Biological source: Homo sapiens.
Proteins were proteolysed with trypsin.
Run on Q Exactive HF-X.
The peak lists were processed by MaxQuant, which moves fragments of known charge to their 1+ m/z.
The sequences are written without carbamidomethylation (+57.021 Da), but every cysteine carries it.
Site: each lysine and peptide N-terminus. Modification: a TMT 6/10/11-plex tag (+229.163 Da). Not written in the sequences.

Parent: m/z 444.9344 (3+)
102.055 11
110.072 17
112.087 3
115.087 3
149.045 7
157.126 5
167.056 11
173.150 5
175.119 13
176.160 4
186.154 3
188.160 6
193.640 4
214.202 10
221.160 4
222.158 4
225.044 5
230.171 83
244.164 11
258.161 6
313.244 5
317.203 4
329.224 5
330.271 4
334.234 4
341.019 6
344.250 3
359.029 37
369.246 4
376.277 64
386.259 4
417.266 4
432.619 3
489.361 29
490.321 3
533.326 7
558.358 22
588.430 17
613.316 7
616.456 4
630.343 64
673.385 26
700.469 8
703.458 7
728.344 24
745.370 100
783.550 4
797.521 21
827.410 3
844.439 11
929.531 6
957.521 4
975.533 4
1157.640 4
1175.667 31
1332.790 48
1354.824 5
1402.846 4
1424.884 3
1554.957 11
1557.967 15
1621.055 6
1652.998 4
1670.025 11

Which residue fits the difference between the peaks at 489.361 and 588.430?
Delta = 99.069; match: valine (V) (residue mass 99.068).

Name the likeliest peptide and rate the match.
REDDVIK - confident, 99%

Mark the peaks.
E immonium 102.055
R-NH3 immonium 112.087
b1(2+) 193.640
whole tag 230.171
b2(2+) 258.161
y1 376.277
y2 489.361
y3 588.430
b3-NH3 613.316
b3 630.343
y4 703.458
b4-NH3 728.344
b4 745.370
b5-NH3 827.410
b5 844.439
a6 929.531
b6 957.521
p 1332.790

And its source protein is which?
Pseudouridylate synthase TRUB1 (TRUB1, Q8WWH5), residues 341 to 347.

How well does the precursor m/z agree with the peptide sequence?
Taking 444.9344 as the calculated m/z, the error equals -0.1 ppm.

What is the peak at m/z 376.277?
The ion at m/z 376.277 is y1, corresponding to the last residue (K), charge 1+.